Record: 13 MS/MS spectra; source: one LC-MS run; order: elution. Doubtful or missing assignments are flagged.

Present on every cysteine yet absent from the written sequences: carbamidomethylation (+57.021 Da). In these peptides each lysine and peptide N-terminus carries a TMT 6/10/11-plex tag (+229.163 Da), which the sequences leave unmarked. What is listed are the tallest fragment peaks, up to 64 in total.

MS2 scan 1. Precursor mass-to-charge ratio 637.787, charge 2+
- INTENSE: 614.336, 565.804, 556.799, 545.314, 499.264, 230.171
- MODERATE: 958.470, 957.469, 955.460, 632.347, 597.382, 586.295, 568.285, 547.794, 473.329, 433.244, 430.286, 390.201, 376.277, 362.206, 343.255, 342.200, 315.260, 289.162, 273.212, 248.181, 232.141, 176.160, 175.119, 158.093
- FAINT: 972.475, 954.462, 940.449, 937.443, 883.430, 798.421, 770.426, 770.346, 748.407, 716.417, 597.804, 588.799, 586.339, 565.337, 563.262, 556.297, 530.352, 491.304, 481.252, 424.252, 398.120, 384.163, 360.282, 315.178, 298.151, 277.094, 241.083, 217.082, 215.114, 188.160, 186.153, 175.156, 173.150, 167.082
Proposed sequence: LSDS[+79.9663]PSM[+15.9949]GR 90%; LSDSPS[+79.9663]M[+15.9949]GR 5%
PTMs: phosphorylation on S4 and oxidation on M7
Precursor neutral mass: 1273.559 Da
Residues whose order the peaks leave open: P5-M7
Peak labels under the best match: 158.093 is y1-NH3 | 175.119 is y1 | 215.114 is y2-NH3 | 230.171 is cleaved tag | 232.141 is y2 | 315.178 is y3-CH4SO | 315.260 is a1 | 343.255 is b1 | 430.286 is b2 | 499.264 is y5-CH4SO | 545.314 is b3 | 563.262 is y5 | 588.799 is precursor-H3PO4++ | 614.336 is b4-H3PO4 | 798.421 is b6-H3PO4

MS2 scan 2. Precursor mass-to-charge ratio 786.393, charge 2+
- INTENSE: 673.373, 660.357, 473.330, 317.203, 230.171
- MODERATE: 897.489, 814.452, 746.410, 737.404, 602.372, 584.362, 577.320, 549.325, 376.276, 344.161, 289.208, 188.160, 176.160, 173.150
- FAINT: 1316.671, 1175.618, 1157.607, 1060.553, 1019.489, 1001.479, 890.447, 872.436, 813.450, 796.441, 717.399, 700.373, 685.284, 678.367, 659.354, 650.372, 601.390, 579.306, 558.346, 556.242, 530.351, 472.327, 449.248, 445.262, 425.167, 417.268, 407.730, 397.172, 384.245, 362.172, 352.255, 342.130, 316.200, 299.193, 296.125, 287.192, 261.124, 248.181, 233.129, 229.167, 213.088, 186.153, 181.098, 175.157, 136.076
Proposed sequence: SPYT[+79.9663]PDEPK 99%
PTMs: phosphorylation on T4
Precursor neutral mass: 1570.771 Da
Residues whose order the peaks leave open: P2-Y3
Peak labels: 136.076 is imm Y | 213.088 is int PD | 230.171 is cleaved tag | 233.129 is int PY-CO | 261.124 is int PY | 289.208 is a1 | 317.203 is b1 | 342.130 is int PDE | 376.276 is y1 | 407.730 is y5++ | 449.248 is y6-H3PO4++ | 473.330 is y2 | 549.325 is a3 | 577.320 is b3 | 579.306 is y8-H3PO4++ | 584.362 is y3-H2O | 602.372 is y3 | 660.357 is b4-H3PO4 | 700.373 is y4-NH3 | 717.399 is y4 | 737.404 is precursor-H3PO4++ | 796.441 is y5-H2O | 814.452 is y5 | 872.436 is b6-H3PO4 | 897.489 is y6-H3PO4 | 1001.479 is b7-H3PO4 | 1060.553 is y7-H3PO4 | 1157.607 is y8-H3PO4

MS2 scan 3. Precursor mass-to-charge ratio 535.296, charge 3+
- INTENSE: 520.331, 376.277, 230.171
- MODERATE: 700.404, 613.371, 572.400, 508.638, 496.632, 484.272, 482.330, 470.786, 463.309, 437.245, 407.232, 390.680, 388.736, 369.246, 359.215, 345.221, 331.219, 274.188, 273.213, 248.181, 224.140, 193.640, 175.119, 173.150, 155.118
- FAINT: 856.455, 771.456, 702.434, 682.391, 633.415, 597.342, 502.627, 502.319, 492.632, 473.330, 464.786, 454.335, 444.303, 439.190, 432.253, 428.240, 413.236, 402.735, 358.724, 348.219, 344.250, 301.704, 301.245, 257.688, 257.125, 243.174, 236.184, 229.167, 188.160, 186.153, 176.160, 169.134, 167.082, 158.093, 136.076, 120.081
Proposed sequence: RLMSSS[+79.9663]LGSK 90%; RLMSS[+79.9663]SLGSK 5%
PTMs: phosphorylation on S6
Precursor neutral mass: 1602.866 Da
Residues whose order the peaks leave open: L2-S4
Peak labels under the best match: 193.640 is b1++ | 230.171 is cleaved tag | 359.215 is b4++ | 376.277 is y1 | 402.735 is b5++ | 437.245 is b6-H3PO4++ | 463.309 is y2 | 482.330 is b2-NH3 | 502.319 is y3-H2O | 520.331 is y3 | 613.371 is b3-NH3 | 633.415 is y4 | 700.404 is b4-NH3 | 702.434 is y5-H3PO4

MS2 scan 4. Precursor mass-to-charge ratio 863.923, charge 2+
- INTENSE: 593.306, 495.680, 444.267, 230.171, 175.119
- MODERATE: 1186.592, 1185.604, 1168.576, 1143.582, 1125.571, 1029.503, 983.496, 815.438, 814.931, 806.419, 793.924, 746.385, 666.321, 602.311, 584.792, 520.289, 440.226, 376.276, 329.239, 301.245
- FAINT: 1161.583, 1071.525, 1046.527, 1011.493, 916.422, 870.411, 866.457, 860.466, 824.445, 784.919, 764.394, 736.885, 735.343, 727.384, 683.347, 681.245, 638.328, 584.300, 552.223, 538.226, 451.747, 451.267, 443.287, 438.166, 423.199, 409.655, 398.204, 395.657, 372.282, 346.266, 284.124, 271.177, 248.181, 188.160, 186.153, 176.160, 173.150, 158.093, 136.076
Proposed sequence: VDPGERPES[+79.9663]YLR 99%
PTMs: phosphorylation on S9
Precursor neutral mass: 1725.831 Da
Residues whose order the peaks leave open: P3-E5, R6-S9, Y10-L11
Peak labels: 136.076 is imm Y | 158.093 is y1-NH3 | 175.119 is y1 | 230.171 is cleaved tag | 271.177 is y2-NH3 | 284.124 is int PGE | 301.245 is a1 | 329.239 is b1 | 440.226 is int PGER | 444.267 is b2 | 451.267 is y3 | 451.747 is y7-H3PO4++ | 520.289 is y4-H3PO4 | 593.306 is y10-H3PO4++ | 666.321 is int PGERPE | 727.384 is b5 | 746.385 is y6-H3PO4 | 814.931 is precursor-H3PO4++ | 815.438 is precursor-H3PO4++ isotope | 866.457 is b6-NH3 | 1185.604 is y10-H3PO4

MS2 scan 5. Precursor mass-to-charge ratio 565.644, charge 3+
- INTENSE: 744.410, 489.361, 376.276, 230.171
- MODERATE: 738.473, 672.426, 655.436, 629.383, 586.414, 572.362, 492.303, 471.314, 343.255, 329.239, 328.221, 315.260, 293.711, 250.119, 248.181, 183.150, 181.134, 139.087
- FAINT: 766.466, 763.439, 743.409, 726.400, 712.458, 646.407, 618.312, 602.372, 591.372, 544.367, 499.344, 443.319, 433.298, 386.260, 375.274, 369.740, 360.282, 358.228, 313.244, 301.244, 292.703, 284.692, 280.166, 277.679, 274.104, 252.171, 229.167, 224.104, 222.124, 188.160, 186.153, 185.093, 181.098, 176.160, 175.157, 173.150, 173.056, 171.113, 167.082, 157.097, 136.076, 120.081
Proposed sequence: LQTGDPTS[+79.9663]PIK 98%
PTMs: phosphorylation on S8
Precursor neutral mass: 1693.910 Da
Residues whose order the peaks leave open: P6-S8
Peak labels: 173.056 is int GD | 230.171 is cleaved tag | 274.104 is int TGD | 293.711 is y3++ | 315.260 is a1 | 328.221 is y4-H3PO4++ | 343.255 is b1 | 376.276 is y1 | 443.319 is a2 | 471.314 is b2 | 489.361 is y2 | 544.367 is a3 | 572.362 is b3 | 586.414 is y3 | 629.383 is b4 | 655.436 is y4-H3PO4 | 726.400 is b5-H2O | 744.410 is b5

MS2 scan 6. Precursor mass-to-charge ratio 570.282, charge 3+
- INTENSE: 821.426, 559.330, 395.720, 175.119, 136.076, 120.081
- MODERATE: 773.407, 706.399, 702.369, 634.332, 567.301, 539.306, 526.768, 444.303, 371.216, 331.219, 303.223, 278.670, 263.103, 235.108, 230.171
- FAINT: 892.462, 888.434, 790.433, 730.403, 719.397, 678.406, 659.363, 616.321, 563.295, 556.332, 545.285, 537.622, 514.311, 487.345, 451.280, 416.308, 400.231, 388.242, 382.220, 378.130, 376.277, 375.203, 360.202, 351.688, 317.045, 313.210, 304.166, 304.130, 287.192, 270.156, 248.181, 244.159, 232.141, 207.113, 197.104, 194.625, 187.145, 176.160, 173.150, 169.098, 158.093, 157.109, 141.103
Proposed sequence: TIDFDAYS[+79.9663]VGRR 99%
PTMs: phosphorylation on S8
Precursor neutral mass: 1707.824 Da
Residues whose order the peaks leave open: Y7-S8, G10-R11
Peak labels: 120.081 is imm F | 136.076 is imm Y | 157.109 is y1-H2O | 158.093 is y1-NH3 | 175.119 is y1 | 194.625 is y3++ | 207.113 is int AY-CO | 230.171 is cleaved tag | 235.108 is int AY | 244.159 is y4++ | 263.103 is int DF | 278.670 is y5-H3PO4++ | 303.223 is a1 | 313.210 is y2-H2O | 331.219 is b1 | 360.202 is y6-H3PO4++ | 371.216 is y3-NH3 | 378.130 is int DFD | 388.242 is y3 | 395.720 is y7-H3PO4++ | 416.308 is a2 | 444.303 is b2 | 526.768 is y9-H3PO4++ | 537.622 is precursor-H3PO4+++ | 556.332 is y5-H3PO4 | 559.330 is b3 | 678.406 is a4 | 706.399 is b4 | 719.397 is y6-H3PO4 | 790.433 is y7-H3PO4 | 821.426 is b5 | 892.462 is b6

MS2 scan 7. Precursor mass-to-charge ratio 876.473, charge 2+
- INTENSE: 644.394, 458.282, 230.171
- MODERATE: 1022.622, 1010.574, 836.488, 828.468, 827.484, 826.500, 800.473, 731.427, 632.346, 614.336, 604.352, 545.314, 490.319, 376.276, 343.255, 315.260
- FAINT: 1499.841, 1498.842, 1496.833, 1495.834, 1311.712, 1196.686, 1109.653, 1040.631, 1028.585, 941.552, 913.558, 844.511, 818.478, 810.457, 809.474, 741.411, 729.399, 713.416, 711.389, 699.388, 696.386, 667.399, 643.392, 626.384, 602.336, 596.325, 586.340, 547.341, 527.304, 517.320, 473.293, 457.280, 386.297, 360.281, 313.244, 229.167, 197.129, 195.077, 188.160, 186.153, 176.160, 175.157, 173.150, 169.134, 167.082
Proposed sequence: LDSSPVLS[+79.9663]PGNK 99%
PTMs: phosphorylation on S8
Precursor neutral mass: 1750.931 Da
Residues whose order the peaks leave open: none
Peak labels: 169.134 is int PV-CO | 197.129 is int PV | 230.171 is cleaved tag | 315.260 is a1 | 343.255 is b1 | 376.276 is y1 | 458.282 is b2 | 473.293 is y2-NH3 | 490.319 is y2 | 517.320 is a3 | 527.304 is b3-H2O | 545.314 is b3 | 547.341 is y3 | 604.352 is a4 | 614.336 is b4-H2O | 626.384 is y4-H2O | 632.346 is b4 | 644.394 is y4 | 711.389 is b5-H2O | 713.416 is y5-H3PO4 | 729.399 is b5 | 800.473 is a6 | 810.457 is b6-H2O | 826.500 is y6-H3PO4 | 827.484 is precursor-H3PO4++ | 828.468 is b6 | 913.558 is a7 | 941.552 is b7 | 1010.574 is b8-H3PO4 | 1022.622 is y8-H3PO4 | 1109.653 is y9-H3PO4 | 1196.686 is y10-H3PO4 | 1311.712 is y11-H3PO4

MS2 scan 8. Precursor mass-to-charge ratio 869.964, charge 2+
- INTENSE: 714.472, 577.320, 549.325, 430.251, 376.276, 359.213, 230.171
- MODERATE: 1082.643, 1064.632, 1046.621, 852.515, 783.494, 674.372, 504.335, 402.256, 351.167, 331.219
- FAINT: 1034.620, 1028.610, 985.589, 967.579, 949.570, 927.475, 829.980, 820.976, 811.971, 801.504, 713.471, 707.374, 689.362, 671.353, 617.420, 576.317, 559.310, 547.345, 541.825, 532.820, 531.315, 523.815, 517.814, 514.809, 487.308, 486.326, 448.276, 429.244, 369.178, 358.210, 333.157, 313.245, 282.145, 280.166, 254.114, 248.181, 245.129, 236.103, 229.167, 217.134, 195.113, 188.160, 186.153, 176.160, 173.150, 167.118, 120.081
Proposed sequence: EAFPPSS[+79.9663]PLQK 60%; EAFPPS[+79.9663]SPLQK 40%
Precursor neutral mass: 1737.913 Da
Peak labels under the best match: 120.081 is imm F | 167.118 is int PP-CO | 195.113 is int PP | 217.134 is int FP-CO | 230.171 is cleaved tag | 245.129 is int FP | 282.145 is int PPS | 331.219 is a1 | 359.213 is b1 | 376.276 is y1 | 402.256 is a2 | 430.251 is b2 | 486.326 is y2-H2O | 487.308 is y2-NH3 | 504.335 is y2 | 532.820 is y8-H3PO4++ | 549.325 is a3 | 559.310 is b3-H2O | 577.320 is b3 | 617.420 is y3 | 674.372 is b4 | 714.472 is y4 | 783.494 is y5-H3PO4 | 820.976 is precursor-H3PO4++ | 927.475 is b7-H3PO4 | 967.579 is y7-H3PO4 | 1064.632 is y8-H3PO4

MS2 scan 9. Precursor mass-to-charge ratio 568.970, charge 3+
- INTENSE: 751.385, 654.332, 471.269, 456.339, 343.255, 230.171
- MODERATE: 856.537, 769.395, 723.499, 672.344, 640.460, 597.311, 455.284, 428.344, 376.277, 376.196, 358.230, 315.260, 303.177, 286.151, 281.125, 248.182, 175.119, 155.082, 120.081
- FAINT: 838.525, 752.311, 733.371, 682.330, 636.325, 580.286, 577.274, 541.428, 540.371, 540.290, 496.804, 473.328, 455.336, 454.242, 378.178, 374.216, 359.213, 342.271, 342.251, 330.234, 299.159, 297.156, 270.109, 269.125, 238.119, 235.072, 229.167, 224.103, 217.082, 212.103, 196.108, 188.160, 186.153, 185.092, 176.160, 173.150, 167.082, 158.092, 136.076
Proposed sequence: LLLATDPGGS[+79.9663]PAQR 99%
PTMs: phosphorylation on S10
Precursor neutral mass: 1703.888 Da
Residues whose order the peaks leave open: L3-A4, T5-D6, G8-S10
Peak labels: 155.082 is int PG | 158.092 is y1-NH3 | 175.119 is y1 | 212.103 is int PGG | 217.082 is int TD | 230.171 is cleaved tag | 270.109 is int DPG | 286.151 is y2-NH3 | 297.156 is int PAQ | 299.159 is y6-H3PO4++ | 303.177 is y2 | 315.260 is a1 | 343.255 is b1 | 374.216 is y3 | 376.196 is y8-H3PO4++ | 428.344 is a2 | 454.242 is y4-NH3 | 456.339 is b2 | 471.269 is y4 | 540.290 is y5-H3PO4 | 541.428 is a3 | 597.311 is y6-H3PO4 | 640.460 is b4 | 654.332 is y7-H3PO4 | 723.499 is b5-H2O | 751.385 is y8-H3PO4 | 752.311 is y7 | 838.525 is b6-H2O | 856.537 is b6

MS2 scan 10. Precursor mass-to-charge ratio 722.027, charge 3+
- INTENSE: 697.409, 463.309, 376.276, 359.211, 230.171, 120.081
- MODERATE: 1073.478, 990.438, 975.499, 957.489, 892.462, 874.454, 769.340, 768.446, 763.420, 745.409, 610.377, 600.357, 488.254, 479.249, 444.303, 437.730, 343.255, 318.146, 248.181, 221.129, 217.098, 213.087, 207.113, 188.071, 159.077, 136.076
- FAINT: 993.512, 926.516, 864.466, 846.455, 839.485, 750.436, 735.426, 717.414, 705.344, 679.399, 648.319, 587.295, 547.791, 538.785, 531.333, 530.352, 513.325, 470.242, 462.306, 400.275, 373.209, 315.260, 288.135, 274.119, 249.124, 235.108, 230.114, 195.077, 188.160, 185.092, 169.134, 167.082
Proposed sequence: LTSS[+79.9663]YETFSAASFSK 95%
PTMs: phosphorylation on S4
Precursor neutral mass: 2163.059 Da
Residues whose order the peaks leave open: S4-E6, T7-F8
Peak labels: 120.081 is imm F | 136.076 is imm Y | 159.077 is int SA | 207.113 is int FS-CO | 217.098 is int FS-H2O | 221.129 is int TF-CO | 230.114 is int SAA | 230.171 is cleaved tag | 235.108 is int FS | 249.124 is int TF | 315.260 is a1 | 343.255 is b1 | 376.276 is y1 | 444.303 is b2 | 463.309 is y2 | 513.325 is b3-H2O | 531.333 is b3 | 600.357 is b4-H3PO4 | 610.377 is y3 | 679.399 is y4-H2O | 697.409 is y4 | 750.436 is y5-H2O | 763.420 is b5-H3PO4 | 768.446 is y5 | 839.485 is y6 | 892.462 is b6-H3PO4 | 926.516 is y7 | 990.438 is b6 | 993.512 is b7-H3PO4 | 1073.478 is b7-H2O

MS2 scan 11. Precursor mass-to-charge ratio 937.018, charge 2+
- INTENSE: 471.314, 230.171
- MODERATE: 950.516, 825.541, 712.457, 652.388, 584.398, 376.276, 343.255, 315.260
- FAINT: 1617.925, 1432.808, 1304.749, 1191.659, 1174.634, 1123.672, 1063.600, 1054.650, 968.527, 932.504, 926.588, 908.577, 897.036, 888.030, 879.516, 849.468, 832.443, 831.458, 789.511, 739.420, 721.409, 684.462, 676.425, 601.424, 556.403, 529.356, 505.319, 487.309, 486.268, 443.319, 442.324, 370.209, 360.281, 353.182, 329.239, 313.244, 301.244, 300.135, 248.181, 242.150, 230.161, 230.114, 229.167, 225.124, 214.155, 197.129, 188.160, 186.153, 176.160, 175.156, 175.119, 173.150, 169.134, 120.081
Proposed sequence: IQIQLTQS[+79.9663]FEK 99%
PTMs: phosphorylation on S8
Precursor neutral mass: 1872.021 Da
Residues whose order the peaks leave open: none
Peak labels: 120.081 is imm F | 214.155 is int QI-CO | 230.114 is int TQ | 230.171 is cleaved tag | 242.150 is int QI | 315.260 is a1 | 343.255 is b1 | 370.209 is int QIQ | 376.276 is y1 | 443.319 is a2 | 471.314 is b2 | 487.309 is y2-H2O | 505.319 is y2 | 556.403 is a3 | 584.398 is b3 | 652.388 is y3 | 684.462 is a4 | 712.457 is b4 | 721.409 is y4-H3PO4 | 825.541 is b5 | 849.468 is y5-H3PO4 | 888.030 is precursor-H3PO4++ | 908.577 is b6-H2O | 926.588 is b6 | 950.516 is y6-H3PO4 | 1054.650 is b7 | 1063.600 is y7-H3PO4 | 1123.672 is b8-H3PO4 | 1191.659 is y8-H3PO4 | 1304.749 is y9-H3PO4 | 1432.808 is y10-H3PO4

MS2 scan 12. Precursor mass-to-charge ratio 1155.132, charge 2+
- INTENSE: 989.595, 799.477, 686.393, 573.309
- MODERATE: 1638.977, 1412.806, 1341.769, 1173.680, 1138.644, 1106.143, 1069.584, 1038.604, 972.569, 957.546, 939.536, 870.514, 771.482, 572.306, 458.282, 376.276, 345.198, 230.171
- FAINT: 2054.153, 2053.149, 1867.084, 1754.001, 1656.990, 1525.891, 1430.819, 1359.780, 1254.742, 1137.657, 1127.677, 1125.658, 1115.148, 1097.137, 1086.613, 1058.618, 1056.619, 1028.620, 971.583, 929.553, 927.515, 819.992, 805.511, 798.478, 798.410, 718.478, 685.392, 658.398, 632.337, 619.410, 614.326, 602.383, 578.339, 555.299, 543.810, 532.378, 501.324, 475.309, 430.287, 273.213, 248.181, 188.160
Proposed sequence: DLDLLASVPS[+79.9663]PSSVSRK 99%
PTMs: phosphorylation on S10
Precursor neutral mass: 2308.249 Da
Residues whose order the peaks leave open: P9-S10, P11-S12
Peak labels: 230.171 is cleaved tag | 345.198 is b1 | 376.276 is y1 | 430.287 is a2 | 458.282 is b2 | 532.378 is y2 | 555.299 is b3-H2O | 573.309 is b3 | 578.339 is y9-H3PO4++ | 602.383 is y3-NH3 | 614.326 is int PSSVSR | 619.410 is y3 | 658.398 is a4 | 686.393 is b4 | 718.478 is y4 | 771.482 is a5 | 799.477 is b5 | 805.511 is y5 | 819.992 is y14-H3PO4++ | 870.514 is b6 | 929.553 is a7 | 939.536 is b7-H2O | 957.546 is b7 | 971.583 is y7-H2O | 972.569 is y7-NH3 | 989.595 is y7 | 1028.620 is a8 | 1038.604 is b8-H2O | 1056.619 is b8 | 1058.618 is y8-H3PO4 | 1106.143 is precursor-H3PO4++ | 1254.742 is y10-H3PO4 | 1341.769 is y11-H3PO4 | 1412.806 is y12-H3PO4 | 1525.891 is y13-H3PO4 | 1638.977 is y14-H3PO4 | 1754.001 is y15-H3PO4 | 1867.084 is y16-H3PO4

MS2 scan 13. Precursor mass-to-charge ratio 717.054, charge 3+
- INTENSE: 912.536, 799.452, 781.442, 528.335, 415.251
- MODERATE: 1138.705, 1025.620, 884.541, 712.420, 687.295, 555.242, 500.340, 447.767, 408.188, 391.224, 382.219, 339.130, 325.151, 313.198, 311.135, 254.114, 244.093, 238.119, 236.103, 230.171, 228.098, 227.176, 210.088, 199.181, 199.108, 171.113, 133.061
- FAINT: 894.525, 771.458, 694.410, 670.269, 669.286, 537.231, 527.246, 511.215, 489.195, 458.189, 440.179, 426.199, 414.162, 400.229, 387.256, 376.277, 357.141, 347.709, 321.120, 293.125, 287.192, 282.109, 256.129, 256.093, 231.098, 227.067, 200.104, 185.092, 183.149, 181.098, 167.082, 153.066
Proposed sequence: GQIPSSLLLLLPTGS[+79.9663]TEN 50%; GQIPSSLLLLLPT[+79.9663]GSTEN 25%; GQIPSSLLLLLPTGST[+79.9663]EN 25%
Precursor neutral mass: 2148.140 Da
Peak labels under the best match: 133.061 is y1 | 167.082 is int PS-H2O | 171.113 is int PT-CO | 181.098 is int PT-H2O | 185.092 is int PS | 199.108 is int PT | 199.181 is int LL-CO | 227.176 is int LL | 230.171 is cleaved tag | 231.098 is int TE | 238.119 is int PTG-H2O | 244.093 is y2-H2O | 256.129 is int PTG | 287.192 is b1 | 387.256 is a2 | 415.251 is b2 | 489.195 is y5-H3PO4 | 500.340 is a3 | 528.335 is b3 | 687.295 is y7-H3PO4 | 694.410 is b5-H2O | 712.420 is b5 | 771.458 is a6 | 781.442 is b6-H2O | 799.452 is b6 | 884.541 is a7 | 894.525 is b7-H2O | 912.536 is b7 | 1025.620 is b8 | 1138.705 is b9

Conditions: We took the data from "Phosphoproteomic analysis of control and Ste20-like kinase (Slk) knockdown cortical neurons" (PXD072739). Sample organism: Mus musculus. The sample: material: cultured cortical neurons; time: 14-15 days in vitro; medium: Basal Medium Eagle with B-27, FBS, glucose, L-glutamine; extract: phosphopeptide enrichment; mixed conditions: control vector (channels 126-128C) and Slk knockdown shRNA (channels 129N-131). Enzymatic digestion was performed using trypsin. Data were collected with HCD fragmentation on Q Exactive.